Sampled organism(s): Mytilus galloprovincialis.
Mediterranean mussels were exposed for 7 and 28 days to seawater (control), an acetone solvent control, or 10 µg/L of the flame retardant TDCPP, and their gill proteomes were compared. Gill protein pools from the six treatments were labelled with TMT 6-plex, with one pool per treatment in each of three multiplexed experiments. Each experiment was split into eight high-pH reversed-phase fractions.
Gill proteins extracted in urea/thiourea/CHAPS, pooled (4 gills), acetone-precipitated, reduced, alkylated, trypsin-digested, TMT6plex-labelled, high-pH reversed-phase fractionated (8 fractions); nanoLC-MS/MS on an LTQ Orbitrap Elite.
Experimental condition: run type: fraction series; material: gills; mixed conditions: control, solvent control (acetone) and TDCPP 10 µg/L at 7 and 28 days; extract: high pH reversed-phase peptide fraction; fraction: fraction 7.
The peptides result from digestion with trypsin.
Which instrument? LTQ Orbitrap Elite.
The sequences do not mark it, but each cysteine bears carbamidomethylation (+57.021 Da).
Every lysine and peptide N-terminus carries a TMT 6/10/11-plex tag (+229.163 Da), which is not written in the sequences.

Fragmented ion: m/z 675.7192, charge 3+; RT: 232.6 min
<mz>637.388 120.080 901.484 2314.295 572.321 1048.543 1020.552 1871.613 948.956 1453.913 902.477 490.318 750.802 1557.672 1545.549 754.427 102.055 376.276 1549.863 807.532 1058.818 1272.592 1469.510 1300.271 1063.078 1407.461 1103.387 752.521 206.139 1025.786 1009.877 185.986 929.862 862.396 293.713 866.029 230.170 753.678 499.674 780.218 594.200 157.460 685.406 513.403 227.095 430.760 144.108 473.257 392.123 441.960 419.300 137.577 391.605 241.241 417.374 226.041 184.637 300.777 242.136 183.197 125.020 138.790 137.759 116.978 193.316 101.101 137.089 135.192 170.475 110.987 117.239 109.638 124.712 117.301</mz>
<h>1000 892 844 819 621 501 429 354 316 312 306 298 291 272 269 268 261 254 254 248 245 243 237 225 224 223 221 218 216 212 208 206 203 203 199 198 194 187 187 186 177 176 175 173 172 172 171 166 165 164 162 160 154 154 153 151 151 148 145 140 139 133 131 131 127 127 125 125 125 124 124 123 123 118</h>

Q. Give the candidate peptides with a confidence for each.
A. DQVLSEFLQVFNK
Match probability: 0.99
Other possibilities: none close

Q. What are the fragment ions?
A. 102.055 (imm(E)), 120.080 (imm(F)), 230.170 (whole tag), 376.276 (y1), 473.257 (b2), 490.318 (y2), 572.321 (b3), 637.388 (y3), 685.406 (b4), 754.427 (b5-H2O), 901.484 (b6), 1020.552 (a7), 1048.543 (b7)

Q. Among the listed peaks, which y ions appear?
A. y1, y2 and y3.